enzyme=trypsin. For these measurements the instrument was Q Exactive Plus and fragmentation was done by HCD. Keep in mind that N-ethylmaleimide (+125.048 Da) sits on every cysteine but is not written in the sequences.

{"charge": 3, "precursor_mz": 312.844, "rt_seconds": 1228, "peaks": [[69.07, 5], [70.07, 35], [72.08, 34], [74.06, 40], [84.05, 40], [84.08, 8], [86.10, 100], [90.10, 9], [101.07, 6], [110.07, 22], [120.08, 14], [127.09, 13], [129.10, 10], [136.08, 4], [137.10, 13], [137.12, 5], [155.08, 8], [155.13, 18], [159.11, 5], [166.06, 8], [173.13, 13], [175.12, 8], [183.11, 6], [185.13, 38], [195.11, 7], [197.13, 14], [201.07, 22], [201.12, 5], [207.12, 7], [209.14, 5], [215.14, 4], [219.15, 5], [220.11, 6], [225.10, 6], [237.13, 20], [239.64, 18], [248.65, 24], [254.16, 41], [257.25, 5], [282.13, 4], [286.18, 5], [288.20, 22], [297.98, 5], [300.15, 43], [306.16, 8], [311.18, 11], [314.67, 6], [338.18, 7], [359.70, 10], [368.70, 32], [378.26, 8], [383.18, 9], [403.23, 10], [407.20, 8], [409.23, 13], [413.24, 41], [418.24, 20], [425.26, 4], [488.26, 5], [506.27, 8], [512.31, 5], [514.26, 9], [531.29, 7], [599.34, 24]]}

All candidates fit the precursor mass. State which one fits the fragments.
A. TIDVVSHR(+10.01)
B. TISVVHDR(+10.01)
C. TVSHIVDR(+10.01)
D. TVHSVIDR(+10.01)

D; TVHSVIDR(+10.01).

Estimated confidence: 99%
What each peak is:
72.08	Imm-V
74.06	a1
86.10	Imm-L/I
110.07	Imm-H
173.13	a2
183.11	b2-H2O
185.13	y1
201.12	b2
207.12	y3++
209.14	internal-VH-CO
225.10	internal-HS
237.13	internal-VH
300.15	y2
338.18	b3
359.70	y6-H2O++
368.70	y6++
407.20	b4-H2O
409.23	y7-H2O++
413.24	y3
418.24	y7++
506.27	b5-H2O
512.31	y4
599.34	y5